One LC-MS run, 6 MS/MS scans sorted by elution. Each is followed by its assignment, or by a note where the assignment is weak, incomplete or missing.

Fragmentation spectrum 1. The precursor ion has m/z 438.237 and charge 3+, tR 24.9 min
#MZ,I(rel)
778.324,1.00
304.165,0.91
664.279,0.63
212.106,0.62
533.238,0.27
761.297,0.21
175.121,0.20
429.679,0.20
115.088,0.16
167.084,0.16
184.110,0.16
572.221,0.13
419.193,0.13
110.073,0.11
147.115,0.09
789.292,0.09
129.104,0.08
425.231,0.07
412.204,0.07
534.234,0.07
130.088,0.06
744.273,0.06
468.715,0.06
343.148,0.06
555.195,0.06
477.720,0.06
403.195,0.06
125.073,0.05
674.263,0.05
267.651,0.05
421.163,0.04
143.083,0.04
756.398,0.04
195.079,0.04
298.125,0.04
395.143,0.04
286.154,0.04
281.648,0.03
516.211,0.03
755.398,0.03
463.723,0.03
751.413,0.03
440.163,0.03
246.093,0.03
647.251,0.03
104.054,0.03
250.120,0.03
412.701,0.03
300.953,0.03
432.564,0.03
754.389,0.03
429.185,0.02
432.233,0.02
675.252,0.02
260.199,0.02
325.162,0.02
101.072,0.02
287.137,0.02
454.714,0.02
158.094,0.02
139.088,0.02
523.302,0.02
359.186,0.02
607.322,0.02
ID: none found

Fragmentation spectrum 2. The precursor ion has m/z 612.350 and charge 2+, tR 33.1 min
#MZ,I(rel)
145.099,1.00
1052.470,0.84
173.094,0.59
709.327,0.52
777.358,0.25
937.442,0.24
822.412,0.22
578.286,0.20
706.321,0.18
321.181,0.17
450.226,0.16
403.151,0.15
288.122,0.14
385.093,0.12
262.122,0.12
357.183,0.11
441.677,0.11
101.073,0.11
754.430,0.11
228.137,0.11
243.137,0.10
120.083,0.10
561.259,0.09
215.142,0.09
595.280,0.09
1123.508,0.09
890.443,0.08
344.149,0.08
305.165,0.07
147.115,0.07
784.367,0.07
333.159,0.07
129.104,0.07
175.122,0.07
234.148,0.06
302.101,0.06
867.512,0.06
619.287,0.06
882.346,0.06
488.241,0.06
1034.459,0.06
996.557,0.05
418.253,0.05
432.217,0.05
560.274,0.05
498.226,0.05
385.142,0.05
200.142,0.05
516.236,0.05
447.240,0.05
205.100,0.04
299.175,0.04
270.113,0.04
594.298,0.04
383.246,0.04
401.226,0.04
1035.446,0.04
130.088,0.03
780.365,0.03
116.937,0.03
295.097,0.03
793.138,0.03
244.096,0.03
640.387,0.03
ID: LNEINGTVHVK
Match confidence: very likely, 90%
Peak assignments: 129.104 y1-H2O, 130.088 y1-NH3, 147.115 y1, 200.142 a2, 228.137 b2, 357.183 b3, 383.246 y3, 640.387 y6, 754.430 y7, 867.512 y8, 996.557 y9
Probably co-isolated: TADDLMQESSK, charge 2, m/z 612.78; its peaks: 173.094 b2, 234.148 y2, 288.122 b3, 321.181 y3, 403.151 b4, 450.226 y4, 516.236 b5, 578.286 y5, 709.327 y6, 822.412 y7, 937.442 y8, 1052.470 y9, 1123.508 y10

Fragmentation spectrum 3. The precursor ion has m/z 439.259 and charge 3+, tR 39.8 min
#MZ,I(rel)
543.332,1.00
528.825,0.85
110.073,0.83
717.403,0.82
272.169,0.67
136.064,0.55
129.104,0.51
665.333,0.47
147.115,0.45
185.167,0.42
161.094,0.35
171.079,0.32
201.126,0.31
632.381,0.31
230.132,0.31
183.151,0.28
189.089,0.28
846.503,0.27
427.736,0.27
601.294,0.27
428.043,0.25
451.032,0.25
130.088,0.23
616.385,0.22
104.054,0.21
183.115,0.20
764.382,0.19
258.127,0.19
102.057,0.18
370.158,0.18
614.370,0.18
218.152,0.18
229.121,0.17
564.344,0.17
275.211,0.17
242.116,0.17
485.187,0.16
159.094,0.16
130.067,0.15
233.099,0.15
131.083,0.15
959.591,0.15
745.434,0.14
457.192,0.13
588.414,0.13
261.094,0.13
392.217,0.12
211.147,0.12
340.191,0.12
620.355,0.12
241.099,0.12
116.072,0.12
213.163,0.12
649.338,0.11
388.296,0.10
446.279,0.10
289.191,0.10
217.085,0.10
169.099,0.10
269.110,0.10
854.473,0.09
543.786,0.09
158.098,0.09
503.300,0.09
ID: TSAPLEESLIKK
Match confidence: near certain, 99%
Peak assignments: 102.057 Imm-E, 129.104 y1-H2O, 130.088 y1-NH3, 147.115 y1, 161.094 a2, 171.079 b2-H2O, 189.089 b2, 242.116 b3-H2O, 275.211 y2, 340.191 int PLE, 388.296 y3, 528.825 y9^2, 564.344 y10^2, 588.414 y5, 846.503 y7, 959.591 y8

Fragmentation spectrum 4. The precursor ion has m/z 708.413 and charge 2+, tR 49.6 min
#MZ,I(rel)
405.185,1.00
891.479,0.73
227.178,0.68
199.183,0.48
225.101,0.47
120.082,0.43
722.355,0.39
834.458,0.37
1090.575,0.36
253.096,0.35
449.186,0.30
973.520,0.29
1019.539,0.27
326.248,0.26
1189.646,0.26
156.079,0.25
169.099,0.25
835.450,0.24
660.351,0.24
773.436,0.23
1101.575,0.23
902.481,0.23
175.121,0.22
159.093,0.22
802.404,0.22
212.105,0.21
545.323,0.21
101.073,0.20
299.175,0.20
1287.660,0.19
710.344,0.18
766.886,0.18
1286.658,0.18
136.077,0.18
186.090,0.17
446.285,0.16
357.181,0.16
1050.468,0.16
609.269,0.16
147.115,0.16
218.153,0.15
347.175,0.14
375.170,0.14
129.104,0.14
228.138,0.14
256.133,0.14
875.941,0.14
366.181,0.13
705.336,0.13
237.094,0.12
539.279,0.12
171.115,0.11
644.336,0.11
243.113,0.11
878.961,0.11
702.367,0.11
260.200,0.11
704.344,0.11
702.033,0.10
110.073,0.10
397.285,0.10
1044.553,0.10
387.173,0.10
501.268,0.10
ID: IIVAQGPGSFTGLR
Match confidence: very likely, 90%
Peak assignments: 101.073 Imm-Q, 120.082 Imm-F, 175.121 y1, 199.183 a2, 212.105 int GPG, 227.178 b2, 299.175 int VAQ, 326.248 b3, 397.285 b4, 501.268 y10-H2O^2, 834.458 y8, 891.479 y9, 1019.539 y10, 1090.575 y11, 1189.646 y12

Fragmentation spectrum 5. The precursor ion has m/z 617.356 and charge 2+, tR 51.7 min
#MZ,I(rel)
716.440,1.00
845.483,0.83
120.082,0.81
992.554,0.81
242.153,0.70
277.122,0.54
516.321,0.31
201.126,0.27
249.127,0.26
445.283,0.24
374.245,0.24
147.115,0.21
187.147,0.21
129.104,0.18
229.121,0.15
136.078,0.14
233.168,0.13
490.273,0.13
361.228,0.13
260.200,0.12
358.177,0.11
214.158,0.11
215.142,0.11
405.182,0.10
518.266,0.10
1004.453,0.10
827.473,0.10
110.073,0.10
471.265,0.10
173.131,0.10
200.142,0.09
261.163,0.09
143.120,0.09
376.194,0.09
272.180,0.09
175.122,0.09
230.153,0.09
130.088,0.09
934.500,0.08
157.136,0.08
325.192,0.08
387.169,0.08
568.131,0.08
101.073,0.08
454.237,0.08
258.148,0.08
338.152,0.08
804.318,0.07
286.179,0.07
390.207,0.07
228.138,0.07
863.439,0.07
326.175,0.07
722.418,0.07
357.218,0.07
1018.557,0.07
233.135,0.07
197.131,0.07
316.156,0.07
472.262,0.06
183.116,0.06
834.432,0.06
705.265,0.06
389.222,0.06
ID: AGIFEVTAANIK
Match confidence: near certain, 99%
Peak assignments: 101.073 a2, 120.082 Imm-F, 129.104 y1-H2O, 130.088 y1-NH3, 147.115 y1, 173.131 int VT-CO, 183.116 int VT-H2O, 200.142 int NI-CO, 201.126 int VT, 214.158 a3, 228.138 int NI, 229.121 int EV, 233.168 int IF-CO, 242.153 b3, 249.127 int FE-CO, 260.200 y2, 261.163 int IF, 277.122 int FE, 357.218 y3-NH3, 358.177 int TAAN, 361.228 a4, 374.245 y3, 376.194 int FEV, 389.222 b4, 390.207 int IFE, 445.283 y4, 490.273 a5, 516.321 y5, 518.266 b5, 716.440 y7, 827.473 y8-H2O, 845.483 y8, 992.554 y9

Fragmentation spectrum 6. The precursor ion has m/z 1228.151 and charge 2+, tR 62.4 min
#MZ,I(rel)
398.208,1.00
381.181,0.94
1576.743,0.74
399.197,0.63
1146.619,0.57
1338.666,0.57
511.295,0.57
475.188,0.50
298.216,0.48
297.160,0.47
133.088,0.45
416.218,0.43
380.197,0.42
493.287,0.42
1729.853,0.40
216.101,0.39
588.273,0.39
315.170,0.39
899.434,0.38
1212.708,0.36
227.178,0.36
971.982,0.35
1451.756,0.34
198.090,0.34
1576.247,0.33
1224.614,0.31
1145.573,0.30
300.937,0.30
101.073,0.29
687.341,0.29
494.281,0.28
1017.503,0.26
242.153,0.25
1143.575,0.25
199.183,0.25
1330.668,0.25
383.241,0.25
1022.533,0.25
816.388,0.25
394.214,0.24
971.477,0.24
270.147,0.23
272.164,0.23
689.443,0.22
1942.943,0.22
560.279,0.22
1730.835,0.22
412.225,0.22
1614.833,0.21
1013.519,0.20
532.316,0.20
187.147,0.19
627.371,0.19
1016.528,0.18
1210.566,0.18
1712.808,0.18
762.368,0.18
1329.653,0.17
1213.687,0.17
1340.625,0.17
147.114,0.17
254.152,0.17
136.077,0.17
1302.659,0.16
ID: LIALDTVDYLNSDDAFTTQVLK
Match confidence: very likely, 90%
Peak assignments: 101.073 Imm-Q, 136.077 Imm-Y, 147.114 y1, 199.183 a2, 227.178 b2, 298.216 b3, 627.371 b6, 1224.614 y11, 1338.666 y12, 1451.756 y13, 1614.833 y14, 1712.808 y15-NH3, 1729.853 y15

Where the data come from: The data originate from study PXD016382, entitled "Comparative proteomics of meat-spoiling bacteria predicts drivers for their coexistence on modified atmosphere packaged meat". Sample conditions: material: bacterial cells; medium: meat simulation medium; time: exponential growth phase. Digestion of the proteins employed trypsin. Fragmentation: HCD; instrument: Q Exactive HF-X.